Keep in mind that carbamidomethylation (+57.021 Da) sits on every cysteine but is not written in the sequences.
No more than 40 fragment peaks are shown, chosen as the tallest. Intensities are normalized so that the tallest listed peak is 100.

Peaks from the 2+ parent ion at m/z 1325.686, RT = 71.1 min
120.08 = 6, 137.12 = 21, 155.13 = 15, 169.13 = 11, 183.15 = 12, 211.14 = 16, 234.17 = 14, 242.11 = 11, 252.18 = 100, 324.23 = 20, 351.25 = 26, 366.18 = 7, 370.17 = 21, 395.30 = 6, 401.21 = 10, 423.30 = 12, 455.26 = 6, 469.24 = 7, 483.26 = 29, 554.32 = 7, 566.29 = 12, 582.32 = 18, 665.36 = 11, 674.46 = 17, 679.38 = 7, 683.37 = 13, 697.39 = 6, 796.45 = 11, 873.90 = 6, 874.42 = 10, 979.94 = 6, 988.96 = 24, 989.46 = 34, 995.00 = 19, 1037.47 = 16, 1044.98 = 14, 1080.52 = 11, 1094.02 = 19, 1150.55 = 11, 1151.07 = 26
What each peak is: 155.13 -> y1; 252.18 -> y2; 351.25 -> y3; 674.46 -> y6; 469.24 -> b5; 582.32 -> b6; 683.37 -> b7; 796.45 -> b8; 873.90 -> b16++; 988.96 -> b18++; 1037.47 -> b19++; 1094.02 -> b20++; 1150.55 -> b21++; 137.12 -> y1-H2O; 234.17 -> y2-H2O; 679.38 -> y12-NH3++; 665.36 -> b7-H2O; 979.94 -> b18-H2O++; 169.13 -> a2; 183.15 -> int PI-CO; 211.14 -> int PI; 242.11 -> int PGS; 324.23 -> int PIL; 370.17 -> int PGSQ; 423.30 -> int PILV; 483.26 -> int PGSQL; 120.08 -> imm F; 989.46 -> b18++ isotope
Putative peptide: VPGSQLTLGYMEEHGFTEPILVPK[Label:13C(6)15N(2)]
Reliability: very likely
Chemical formula: C115[13C]6H188N26[15N]2O36S | Bond coverage: 11 of 23 | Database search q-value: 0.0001 | Protein's organism: Homo sapiens | Stretches of unproven order: V1-Q5, G9-F16, T17-E18

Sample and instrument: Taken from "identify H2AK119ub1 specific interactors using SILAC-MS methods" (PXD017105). The analysed material came from Homo sapiens. Conditions of this sample: strain: HEK293T; material: nuclear extract pull-down; extract: mononucleosome pull-down, in-gel digest; bait: H2AK119ub1 mononucleosome and unmodified H2A mononucleosome mixed. The digesting enzyme was trypsin. Spectra were recorded on Q Exactive using HCD fragmentation.